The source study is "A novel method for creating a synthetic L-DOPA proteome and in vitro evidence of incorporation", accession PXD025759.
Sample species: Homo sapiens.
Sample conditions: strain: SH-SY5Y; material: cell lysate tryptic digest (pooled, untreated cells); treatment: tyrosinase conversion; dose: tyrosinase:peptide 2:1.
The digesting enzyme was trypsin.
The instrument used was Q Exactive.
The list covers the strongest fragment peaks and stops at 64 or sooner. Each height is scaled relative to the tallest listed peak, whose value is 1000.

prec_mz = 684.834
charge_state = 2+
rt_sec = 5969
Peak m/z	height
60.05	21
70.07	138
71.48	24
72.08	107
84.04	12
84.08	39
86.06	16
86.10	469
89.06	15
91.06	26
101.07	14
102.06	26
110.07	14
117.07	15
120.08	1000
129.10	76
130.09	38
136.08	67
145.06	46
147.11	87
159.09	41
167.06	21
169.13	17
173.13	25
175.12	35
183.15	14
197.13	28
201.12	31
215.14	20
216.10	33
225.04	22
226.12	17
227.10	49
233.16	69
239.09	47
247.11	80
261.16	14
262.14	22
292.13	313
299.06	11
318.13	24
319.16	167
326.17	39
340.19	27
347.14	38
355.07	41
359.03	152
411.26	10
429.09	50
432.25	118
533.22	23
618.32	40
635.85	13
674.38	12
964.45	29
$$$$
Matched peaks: a1 (60.05), imm(Q-17) (84.04), imm(K-17) (84.08), imm(L/I) (86.10), imm(Q) (101.07), a2 (117.07), imm(F) (120.08), y1-18 (129.10), y1-17 (130.09), b2 (145.06), y1 (147.11), imm(W) (159.09), int. LS-28 (173.13), int. LS (201.12), int. SQ (216.10), int. FL-28 (233.16), int. FL (261.16), y2 (262.14), b3 (292.13), int. MW (318.13), y3 (319.16), int. SQM (347.14), y4 (432.25), y5 (618.32), y8 (964.45)
Candidates, best first:
* SGFLSQMWIGDK (99%)
Modified residues: none | Molecular formula: C62H93N15O18S | Share of listed intensity explained: 71% | Cleavages seen: 8 of 11 | From protein: Beta-galactosidase (lacZ, P00722) | Protein positions: 763-774 | Protein's organism: Escherichia coli | Observed mass: 1367.653 Da | Termini: one end was not made by the enzyme | Order not shown by the fragments: S1-G2, S5-M7